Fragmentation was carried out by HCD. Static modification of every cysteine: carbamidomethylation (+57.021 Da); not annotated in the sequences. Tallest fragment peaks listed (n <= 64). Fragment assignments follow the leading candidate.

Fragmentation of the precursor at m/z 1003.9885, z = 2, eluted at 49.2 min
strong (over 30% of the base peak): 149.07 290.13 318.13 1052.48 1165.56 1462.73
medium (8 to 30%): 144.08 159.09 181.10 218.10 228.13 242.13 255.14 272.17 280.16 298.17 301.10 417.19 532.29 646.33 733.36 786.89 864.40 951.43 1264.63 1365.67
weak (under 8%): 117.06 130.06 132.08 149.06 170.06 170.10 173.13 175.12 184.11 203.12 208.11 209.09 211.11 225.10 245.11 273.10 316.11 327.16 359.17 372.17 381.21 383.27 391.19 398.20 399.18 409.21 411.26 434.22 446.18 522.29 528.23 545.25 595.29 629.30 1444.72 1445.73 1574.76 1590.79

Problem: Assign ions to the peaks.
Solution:
y1 +R	175.12
y2 +P	272.17
y4 +PY	532.29
y5 +N	646.33
y6 +S	733.36
y7 +M	864.40
y8 +S	951.43
y9 +T	1052.48
y10 +I	1165.56
y11 +V	1264.63
y12 +T	1365.67
y13 +P	1462.73
y14 +Q	1590.79
b2 +WM	318.13
b3 +V	417.19
b4 +Q	545.25
y2-NH3	255.14
y5-NH3	629.30
y13-H2O	1444.72
y14-H2O 2+	786.89
b3-H2O	399.18
b4-NH3	528.23
a2	290.13
internal VQ	228.13
internal QPT	327.16
internal MVQ	359.17
internal PTVI	411.26
imm W	159.09
y13-H2O isotope	1445.73

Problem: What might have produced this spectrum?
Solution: {"WMVQPTVITSMSNPYPR": 0.99}

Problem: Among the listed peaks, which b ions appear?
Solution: b2, b3 and b4.

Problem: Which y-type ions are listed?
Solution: y1, y2, y4, y5, y6, y7, y8, y9, y10, y11, y12, y13 and y14.